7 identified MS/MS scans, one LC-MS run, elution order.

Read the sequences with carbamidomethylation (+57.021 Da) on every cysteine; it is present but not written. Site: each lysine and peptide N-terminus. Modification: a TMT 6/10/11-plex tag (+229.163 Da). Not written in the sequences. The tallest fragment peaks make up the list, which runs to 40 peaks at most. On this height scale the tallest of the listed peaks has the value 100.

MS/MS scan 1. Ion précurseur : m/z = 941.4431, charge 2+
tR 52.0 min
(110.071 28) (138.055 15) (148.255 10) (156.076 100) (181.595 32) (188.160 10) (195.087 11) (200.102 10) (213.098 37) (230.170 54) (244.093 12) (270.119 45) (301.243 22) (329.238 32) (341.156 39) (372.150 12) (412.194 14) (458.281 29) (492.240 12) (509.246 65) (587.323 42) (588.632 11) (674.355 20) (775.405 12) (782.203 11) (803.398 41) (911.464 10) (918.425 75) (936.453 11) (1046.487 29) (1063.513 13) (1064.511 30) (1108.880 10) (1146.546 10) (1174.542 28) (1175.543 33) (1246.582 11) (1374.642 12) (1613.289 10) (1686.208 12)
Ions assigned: 110.071 is immonium H; 156.076 is y1; 195.087 is y2-H2O; 200.102 is int. QA; 213.098 is y2; 230.170 is intact tag; 244.093 is int. DQ; 270.119 is y3; 301.243 is a1; 329.238 is b1; 341.156 is y4; 372.150 is int. DQQ; 412.194 is y5; 458.281 is b2; 509.246 is y6; 587.323 is b3; 674.355 is b4; 775.405 is a5; 803.398 is b5; 918.425 is b6; 1046.487 is b7; 1146.546 is a8; 1174.542 is b8; 1175.543 is b8 13C
Matches:
1. VEESEDQQAQPAAGGH | 0.99
Protein: Major facilitator superfamily domain-containing protein 6 (MFSD6, A1DWM3)
Residues: 783-798
Organism: Sus scrofa

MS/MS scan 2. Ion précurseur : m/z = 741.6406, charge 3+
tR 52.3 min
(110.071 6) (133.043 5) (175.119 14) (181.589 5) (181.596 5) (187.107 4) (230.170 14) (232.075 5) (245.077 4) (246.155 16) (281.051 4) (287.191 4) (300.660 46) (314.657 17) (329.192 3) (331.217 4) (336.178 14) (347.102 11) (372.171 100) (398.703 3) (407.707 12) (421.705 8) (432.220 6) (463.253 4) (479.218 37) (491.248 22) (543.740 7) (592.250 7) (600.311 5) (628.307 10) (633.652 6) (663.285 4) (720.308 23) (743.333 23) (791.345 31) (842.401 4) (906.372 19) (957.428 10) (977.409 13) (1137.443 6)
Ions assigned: 110.071 is immonium H; 133.043 is immonium C(cam); 175.119 is y1; 230.170 is intact tag; 232.075 is int. CA; 245.077 is int. DE; 246.155 is y2; 314.657 is b3(2+); 331.217 is b1; 347.102 is int. CAD; 372.171 is b4(2+); 421.705 is b5(2+); 432.220 is y4; 463.253 is a2; 479.218 is b6(2+); 491.248 is b2; 543.740 is b7(2+); 592.250 is y5; 600.311 is a3; 628.307 is b3; 663.285 is y6; 720.308 is y7; 743.333 is b4; 791.345 is y8; 842.401 is b5; 906.372 is y9; 957.428 is b6; 977.409 is y10; 1137.443 is y11
Matches:
1. TCHDVDECADAGACGEAR | 0.99

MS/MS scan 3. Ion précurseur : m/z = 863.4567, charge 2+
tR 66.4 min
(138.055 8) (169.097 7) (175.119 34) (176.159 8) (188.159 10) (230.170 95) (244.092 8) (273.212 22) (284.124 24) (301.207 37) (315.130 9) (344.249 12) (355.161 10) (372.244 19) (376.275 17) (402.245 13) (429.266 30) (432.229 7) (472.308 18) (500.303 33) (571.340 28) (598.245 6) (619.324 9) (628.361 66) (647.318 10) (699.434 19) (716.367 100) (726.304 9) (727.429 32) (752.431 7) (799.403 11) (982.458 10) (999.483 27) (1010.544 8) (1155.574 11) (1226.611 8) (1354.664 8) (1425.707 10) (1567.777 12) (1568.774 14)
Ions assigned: 169.097 is int. PA; 175.119 is y1; 230.170 is intact tag; 244.092 is int. DAG; 273.212 is a1; 284.124 is int. PAD; 301.207 is b1; 315.130 is int. GEQ; 344.249 is a2; 355.161 is int. PADA; 372.244 is b2; 402.245 is y3; 429.266 is b3; 472.308 is a4; 500.303 is b4; 571.340 is b5; 628.361 is b6; 699.434 is a7; 716.367 is y7; 727.429 is b7; 982.458 is y10-NH3; 999.483 is y10; 1010.544 is b10; 1155.574 is y12; 1226.611 is y13; 1354.664 is y15; 1425.707 is y16
Matches:
1. AAGAAGVPADAGGEQVR | 0.99

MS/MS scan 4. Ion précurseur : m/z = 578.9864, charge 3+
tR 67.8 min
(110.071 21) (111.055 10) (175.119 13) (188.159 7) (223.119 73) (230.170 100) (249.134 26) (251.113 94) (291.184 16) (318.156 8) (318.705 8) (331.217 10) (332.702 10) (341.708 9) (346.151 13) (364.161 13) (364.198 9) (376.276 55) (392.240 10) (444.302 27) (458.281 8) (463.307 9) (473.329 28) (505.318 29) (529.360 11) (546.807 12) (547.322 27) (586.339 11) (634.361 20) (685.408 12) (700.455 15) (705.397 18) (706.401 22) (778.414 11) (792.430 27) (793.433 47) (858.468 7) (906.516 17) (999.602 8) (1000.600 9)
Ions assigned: 110.071 is immonium H; 230.170 is intact tag; 291.184 is b3(2+); 331.217 is b1; 332.702 is b4-H2O(2+); 341.708 is b4(2+); 376.276 is y1; 444.302 is b2; 505.318 is y2; 634.361 is y3; 778.414 is y5
Matches:
1. TIHTFQGSEEK | 0.99

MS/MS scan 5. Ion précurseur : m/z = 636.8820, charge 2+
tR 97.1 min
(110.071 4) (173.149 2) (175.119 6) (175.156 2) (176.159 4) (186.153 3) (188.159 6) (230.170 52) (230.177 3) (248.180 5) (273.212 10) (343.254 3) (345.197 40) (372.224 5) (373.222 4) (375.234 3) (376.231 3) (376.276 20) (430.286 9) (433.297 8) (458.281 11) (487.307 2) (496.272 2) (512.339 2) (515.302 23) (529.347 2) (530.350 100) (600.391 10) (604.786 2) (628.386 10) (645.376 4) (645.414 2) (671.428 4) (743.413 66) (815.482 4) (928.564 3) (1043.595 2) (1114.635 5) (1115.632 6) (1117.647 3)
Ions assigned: 230.170 is intact tag; 345.197 is b1; 376.276 is y1; 430.286 is a2; 433.297 is y2; 458.281 is b2; 487.307 is a3; 512.339 is y3-H2O; 515.302 is b3; 530.350 is y3; 600.391 is a4; 628.386 is b4; 645.376 is y4; 743.413 is b5; 815.482 is y6; 928.564 is y7
Matches:
1. DLGLDPGK | 0.99

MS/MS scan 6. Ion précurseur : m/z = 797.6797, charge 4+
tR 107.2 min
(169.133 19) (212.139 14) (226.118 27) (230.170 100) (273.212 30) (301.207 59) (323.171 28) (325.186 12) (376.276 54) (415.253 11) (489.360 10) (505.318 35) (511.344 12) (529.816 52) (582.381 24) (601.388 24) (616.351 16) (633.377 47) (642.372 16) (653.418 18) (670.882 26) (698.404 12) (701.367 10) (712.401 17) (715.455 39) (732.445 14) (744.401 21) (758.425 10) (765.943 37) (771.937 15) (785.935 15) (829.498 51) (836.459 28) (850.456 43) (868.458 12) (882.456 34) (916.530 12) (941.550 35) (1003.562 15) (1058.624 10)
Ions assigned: 226.118 is int. PQ; 230.170 is intact tag; 273.212 is a1; 301.207 is b1; 323.171 is int. PPQ; 325.186 is int. PQV; 376.276 is y1; 415.253 is y5(2+); 505.318 is y2; 529.816 is b6(2+); 616.351 is y3-NH3; 633.377 is y3; 642.372 is b8(2+); 670.882 is b9(2+); 701.367 is b5; 732.445 is y4; 744.401 is b10(2+); 758.425 is int. PSSEK; 829.498 is y5; 882.456 is b12(2+); 916.530 is y6; 1003.562 is y7; 1058.624 is b6
Matches:
1. APSSEKPQGM[+15.9949]FEPPQVSSPVQEK | 0.99
Likely interfering peptide: APIAAPEPELK/2 at m/z 797.49, with 489.360 is y2; 511.344 is b3; 582.381 is b4; 653.418 is b5; 715.455 is y4; 941.550 is y6

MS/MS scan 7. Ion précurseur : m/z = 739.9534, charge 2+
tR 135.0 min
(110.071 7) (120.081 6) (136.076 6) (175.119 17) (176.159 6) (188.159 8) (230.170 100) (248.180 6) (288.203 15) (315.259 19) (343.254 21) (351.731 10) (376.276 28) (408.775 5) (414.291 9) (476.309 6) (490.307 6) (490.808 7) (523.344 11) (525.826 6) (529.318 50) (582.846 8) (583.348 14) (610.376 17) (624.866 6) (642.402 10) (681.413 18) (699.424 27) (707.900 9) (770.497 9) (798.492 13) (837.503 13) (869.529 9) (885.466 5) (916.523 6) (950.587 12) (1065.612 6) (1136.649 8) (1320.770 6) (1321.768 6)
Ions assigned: 120.081 is immonium F; 230.170 is intact tag; 315.259 is a1; 343.254 is b1; 376.276 is y1; 414.291 is b2; 523.344 is y2; 529.318 is b3; 610.376 is y3; 642.402 is b4; 681.413 is y4; 699.424 is b5; 770.497 is a6; 798.492 is b6; 837.503 is y6; 869.529 is b7; 950.587 is y7; 1065.612 is y8; 1136.649 is y9
Matches:
1. IADLGVASFK | 0.99

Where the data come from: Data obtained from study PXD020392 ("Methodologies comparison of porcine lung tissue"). Source organism: Sus scrofa domesticus. Conditions of this sample: material: lung tissue; tmt mix: control and hydrogen sulfide inhalation lung samples; fraction: fraction 4. enzyme=trypsin. Run on Orbitrap Fusion Lumos, fragmented with HCD.